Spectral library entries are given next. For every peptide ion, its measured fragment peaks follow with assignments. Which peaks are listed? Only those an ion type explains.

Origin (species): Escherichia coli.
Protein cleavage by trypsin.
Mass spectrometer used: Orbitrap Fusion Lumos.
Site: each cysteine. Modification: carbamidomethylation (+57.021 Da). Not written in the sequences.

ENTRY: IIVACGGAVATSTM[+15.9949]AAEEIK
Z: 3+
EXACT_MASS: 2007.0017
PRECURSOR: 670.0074
199.181 (100) a2
227.176 (59) b2
260.197 (28) y2
326.244 (23) b3
346.118 (21) ACGG internal
518.282 (15) y4
589.319 (20) y5
660.357 (43) y6
742.392 (53) b8
807.393 (30) y7
841.462 (21) b9
844.443 (14) y8-CH4SO
908.439 (30) y8
931.474 (17) y9-CH4SO
995.474 (26) y9
1032.522 (20) y10-CH4SO
1096.521 (32) y10
1103.560 (12) y11-CH4SO
1149.548 (15) y11-H2O
1167.557 (25) y11
END
How sure: 0.99